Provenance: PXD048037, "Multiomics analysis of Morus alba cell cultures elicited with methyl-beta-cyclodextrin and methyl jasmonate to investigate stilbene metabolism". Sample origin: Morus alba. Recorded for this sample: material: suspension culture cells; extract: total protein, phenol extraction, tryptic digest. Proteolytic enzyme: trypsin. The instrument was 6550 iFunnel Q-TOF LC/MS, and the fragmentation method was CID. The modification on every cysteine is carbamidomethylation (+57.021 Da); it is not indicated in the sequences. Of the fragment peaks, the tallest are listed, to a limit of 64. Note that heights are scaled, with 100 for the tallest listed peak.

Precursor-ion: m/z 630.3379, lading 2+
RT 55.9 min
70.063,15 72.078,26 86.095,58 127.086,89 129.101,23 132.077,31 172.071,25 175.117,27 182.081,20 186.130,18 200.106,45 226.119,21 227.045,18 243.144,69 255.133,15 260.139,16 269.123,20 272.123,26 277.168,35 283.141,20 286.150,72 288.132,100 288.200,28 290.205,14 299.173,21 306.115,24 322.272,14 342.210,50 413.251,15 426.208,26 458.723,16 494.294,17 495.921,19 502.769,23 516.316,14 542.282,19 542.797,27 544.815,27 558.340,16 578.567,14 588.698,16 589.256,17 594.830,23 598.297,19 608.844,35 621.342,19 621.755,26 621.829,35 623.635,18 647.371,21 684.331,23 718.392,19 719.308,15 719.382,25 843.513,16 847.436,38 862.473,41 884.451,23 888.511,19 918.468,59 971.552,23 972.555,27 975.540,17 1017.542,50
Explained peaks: immonium V 72.078, immonium L/I 86.095, y1 175.117, b2-NH3 226.119, b2 243.144, internal-AEA 272.123, y2 288.200, b3 342.210, b4 413.251, y4 516.316, y10 2+ 594.830, precursor-H2O 2+ 621.342, precursor-NH3 2+ 621.829, y6 718.392, y7 847.436, y8 918.468, y9 1017.542
Assignment: AK(+43.01)VAEAMEVLR (confidence 0.80); else (+43.01)-AKVAEAMEVLR (confidence 0.10)
The doubt is over which residue is modified.
Measured neutral mass: 1258.661 Da